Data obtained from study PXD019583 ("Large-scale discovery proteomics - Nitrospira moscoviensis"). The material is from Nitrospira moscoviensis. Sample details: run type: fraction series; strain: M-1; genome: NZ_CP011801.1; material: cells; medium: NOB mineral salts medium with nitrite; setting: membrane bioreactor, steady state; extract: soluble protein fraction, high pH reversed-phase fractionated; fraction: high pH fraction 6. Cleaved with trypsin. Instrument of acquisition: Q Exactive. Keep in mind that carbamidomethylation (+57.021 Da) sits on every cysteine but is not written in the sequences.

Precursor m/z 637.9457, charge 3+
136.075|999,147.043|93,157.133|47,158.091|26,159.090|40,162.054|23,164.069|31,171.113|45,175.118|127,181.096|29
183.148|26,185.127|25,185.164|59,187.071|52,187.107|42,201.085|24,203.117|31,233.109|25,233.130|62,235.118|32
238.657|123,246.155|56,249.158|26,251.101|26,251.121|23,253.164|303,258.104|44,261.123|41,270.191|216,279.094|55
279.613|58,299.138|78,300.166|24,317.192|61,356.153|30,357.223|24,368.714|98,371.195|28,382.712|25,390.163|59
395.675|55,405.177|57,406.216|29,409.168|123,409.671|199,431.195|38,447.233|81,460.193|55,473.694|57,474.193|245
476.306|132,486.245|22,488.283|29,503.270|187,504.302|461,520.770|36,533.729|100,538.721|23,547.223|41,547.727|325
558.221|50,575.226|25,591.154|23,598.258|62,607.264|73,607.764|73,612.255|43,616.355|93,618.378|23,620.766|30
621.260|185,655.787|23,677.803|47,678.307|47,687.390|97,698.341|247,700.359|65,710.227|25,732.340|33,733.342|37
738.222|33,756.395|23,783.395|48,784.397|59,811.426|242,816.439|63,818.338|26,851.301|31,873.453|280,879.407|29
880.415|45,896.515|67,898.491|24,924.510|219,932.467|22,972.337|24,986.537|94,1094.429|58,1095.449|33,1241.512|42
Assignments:
- 136.075: immonium Y
- 175.118: b3-H2O++
- 233.109: y2
- 253.164: b2-NH3
- 270.191: b2
- 382.712: b6++
- 473.694: b7++
- 476.306: a4
- 504.302: b4
- 547.223: b8++
- 620.766: b9++
Likeliest peptide: LRPHPYEFFLYYDV, carrying an iron(III) ion in place of three protons (+52.911 Da) at an undetermined site
Probability: 0.90
Could also be: none found
From protein: Glutamine synthetase (glnA, A0A0K2G9R8)
Location: 456-469
Protein's organism: Nitrospira moscoviensis